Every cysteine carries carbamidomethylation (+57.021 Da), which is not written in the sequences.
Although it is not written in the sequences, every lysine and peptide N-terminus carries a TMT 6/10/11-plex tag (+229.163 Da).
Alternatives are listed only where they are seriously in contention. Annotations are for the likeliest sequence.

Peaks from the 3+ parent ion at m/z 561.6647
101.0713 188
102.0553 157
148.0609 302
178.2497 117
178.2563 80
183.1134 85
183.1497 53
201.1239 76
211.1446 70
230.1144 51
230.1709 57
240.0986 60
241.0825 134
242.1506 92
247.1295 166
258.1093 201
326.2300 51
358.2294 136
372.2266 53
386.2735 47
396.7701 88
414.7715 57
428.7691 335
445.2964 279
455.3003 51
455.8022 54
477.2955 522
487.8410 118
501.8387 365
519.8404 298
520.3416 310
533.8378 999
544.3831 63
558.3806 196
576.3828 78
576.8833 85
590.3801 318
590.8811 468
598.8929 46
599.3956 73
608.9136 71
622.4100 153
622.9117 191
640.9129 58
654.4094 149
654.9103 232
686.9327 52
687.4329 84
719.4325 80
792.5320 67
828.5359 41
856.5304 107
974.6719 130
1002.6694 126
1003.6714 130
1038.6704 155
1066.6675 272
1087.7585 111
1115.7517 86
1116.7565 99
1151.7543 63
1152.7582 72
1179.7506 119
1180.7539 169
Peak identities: y1 +E (148.0609), y2 +V (247.1295), b1 +R (386.2735), b4^2+ +PM[+15.9949]I (372.2266), b5 +L (856.5304), b5^2+ (428.7691), b6^2+ +P (477.2955), b7 +I (1066.6675), b7^2+ (533.8378), b8 +I (1179.7506), b8^2+ (590.3801), b9^2+ +Q (654.4094), b5-CH4SO (792.5320), b7-CH4SO (1002.6694), b8-CH4SO (1115.7517), a5 (828.5359), a7 (1038.6704), a8 (1151.7543), immonium Q (101.0713), immonium E (102.0553), tag ion (230.1709), b9^2+ isotope (654.9103), b7-CH4SO isotope (1003.6714), b8-CH4SO isotope (1116.7565), a8 isotope (1152.7582), b8 isotope (1180.7539)
Plausible peptides:
  RPM[+15.9949]ILPIIQEVE - confident
Modifications: oxidation on M3 | Monoisotopic mass: 1681.9640 Da | Mass error: +4.9 ppm | Share of listed intensity explained: 51% | Bonds covered: 9 of 11 | Protein: Ribonuclease J (rnj, B8FQY7)

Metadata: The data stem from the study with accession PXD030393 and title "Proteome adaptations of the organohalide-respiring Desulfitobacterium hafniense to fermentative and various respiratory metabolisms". Organism: Desulfitobacterium hafniense DCB-2. Experimental condition: strain: DCB-2; material: cells; extract: OFF-Gel peptide fraction; fraction: 03. Cleaved with trypsin. The peptide ions were fragmented by HCD; the mass spectrometer was Orbitrap Fusion Lumos.